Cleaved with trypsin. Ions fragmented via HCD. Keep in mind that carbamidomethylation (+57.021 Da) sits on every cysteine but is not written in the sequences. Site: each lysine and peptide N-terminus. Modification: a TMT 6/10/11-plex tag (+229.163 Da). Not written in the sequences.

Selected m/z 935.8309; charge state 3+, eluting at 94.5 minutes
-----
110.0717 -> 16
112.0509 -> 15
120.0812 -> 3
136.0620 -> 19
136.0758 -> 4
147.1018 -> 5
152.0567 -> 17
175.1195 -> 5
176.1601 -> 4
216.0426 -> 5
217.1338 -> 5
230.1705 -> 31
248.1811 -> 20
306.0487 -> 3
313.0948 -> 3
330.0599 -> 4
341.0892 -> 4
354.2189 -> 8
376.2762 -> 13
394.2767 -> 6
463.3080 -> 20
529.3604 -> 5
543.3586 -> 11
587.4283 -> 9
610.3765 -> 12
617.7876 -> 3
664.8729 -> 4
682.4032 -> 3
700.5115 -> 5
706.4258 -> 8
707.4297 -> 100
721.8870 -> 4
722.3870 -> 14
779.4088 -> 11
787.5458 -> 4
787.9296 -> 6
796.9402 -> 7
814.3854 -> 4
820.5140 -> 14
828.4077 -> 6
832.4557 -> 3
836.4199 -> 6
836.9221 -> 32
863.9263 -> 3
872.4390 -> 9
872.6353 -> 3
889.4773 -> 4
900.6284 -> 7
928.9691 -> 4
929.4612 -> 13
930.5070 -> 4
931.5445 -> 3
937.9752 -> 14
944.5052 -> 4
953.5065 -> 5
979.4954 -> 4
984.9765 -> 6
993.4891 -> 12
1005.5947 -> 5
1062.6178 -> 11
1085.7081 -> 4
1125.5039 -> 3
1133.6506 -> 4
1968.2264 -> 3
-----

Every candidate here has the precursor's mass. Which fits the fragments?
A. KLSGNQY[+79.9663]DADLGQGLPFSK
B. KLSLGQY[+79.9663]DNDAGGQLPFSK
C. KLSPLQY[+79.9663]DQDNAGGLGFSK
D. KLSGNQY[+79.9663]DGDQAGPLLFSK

The peptide is KLSLGQY[+79.9663]DNDAGGQLPFSK (B). Matching the b and y ions to the spectrum gives 14 for A, 23 for B, 8 for C and 7 for D.

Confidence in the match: 0.99
Fragment matches: 120.0812 = Imm-F, 136.0758 = Imm-Y, 216.0426 = Imm-Y(ph), 230.1705 = cleaved tag, 354.2189 = y4++, 376.2762 = y1, 394.2767 = b3++, 463.3080 = y2, 543.3586 = b6++, 587.4283 = b1, 610.3765 = y3, 664.8729 = b7++, 700.5115 = b2, 707.4297 = y4, 722.3870 = b8++, 779.4088 = b9++, 787.5458 = b3, 820.5140 = y5, 828.4077 = b10-NH3++, 836.9221 = b10++, 863.9263 = b11-NH3++, 872.4390 = b11++, 872.6353 = a4, 900.6284 = b4, 929.4612 = b13++, 931.5445 = y6-NH3, 984.9765 = b14-NH3++, 993.4891 = b14++, 1005.5947 = y7, 1062.6178 = y8, 1085.7081 = b6, 1133.6506 = y9